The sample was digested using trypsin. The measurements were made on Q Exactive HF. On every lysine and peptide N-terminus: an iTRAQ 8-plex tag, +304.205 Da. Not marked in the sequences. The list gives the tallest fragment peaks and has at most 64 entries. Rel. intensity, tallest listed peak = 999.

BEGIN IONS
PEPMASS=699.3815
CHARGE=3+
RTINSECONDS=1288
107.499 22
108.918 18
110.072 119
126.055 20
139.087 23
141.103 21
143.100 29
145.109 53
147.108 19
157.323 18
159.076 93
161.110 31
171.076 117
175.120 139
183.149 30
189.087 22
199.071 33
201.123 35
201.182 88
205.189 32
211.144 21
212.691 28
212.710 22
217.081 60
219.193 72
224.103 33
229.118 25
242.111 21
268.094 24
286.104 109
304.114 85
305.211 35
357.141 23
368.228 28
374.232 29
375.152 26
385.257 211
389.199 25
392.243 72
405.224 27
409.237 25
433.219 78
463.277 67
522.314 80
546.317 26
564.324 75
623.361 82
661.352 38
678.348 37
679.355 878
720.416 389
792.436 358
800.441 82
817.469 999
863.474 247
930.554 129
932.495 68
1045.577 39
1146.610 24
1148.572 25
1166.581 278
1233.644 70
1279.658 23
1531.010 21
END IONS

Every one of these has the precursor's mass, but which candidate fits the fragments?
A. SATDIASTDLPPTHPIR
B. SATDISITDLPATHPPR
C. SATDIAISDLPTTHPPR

Option: A; peptide: SATDIASTDLPPTHPIR. Matched b and y ions by option: 19 for A, 6 for B and 8 for C.

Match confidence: 0.99
Matched peaks: Imm-H at 110.072; AS internal at 159.076; ST-H2O internal at 171.076; y1 at 175.120; LP-CO internal at 183.149; ST internal at 189.087; TD-H2O internal at 199.071; DI-CO internal at 201.123; LP internal at 211.144; TD internal at 217.081; DI internal at 229.118; STD-H2O internal at 286.104; STD internal at 304.114; cleaved tag at 305.211; y3-NH3 at 368.228; ASTD internal at 375.152; y3 at 385.257; b1 at 392.243; y7++ at 409.237; PPTH internal at 433.219; b2 at 463.277; y4 at 522.314; b3-H2O at 546.317; b3 at 564.324; y5 at 623.361; b4-H2O at 661.352; b4 at 679.355; y6 at 720.416; b5 at 792.436; y7-NH3 at 800.441; y7 at 817.469; b6 at 863.474; y8 at 930.554; b7-H2O at 932.495; y9 at 1045.577; y10 at 1146.610; b9-H2O at 1148.572; b9 at 1166.581; y11 at 1233.644; b10 at 1279.658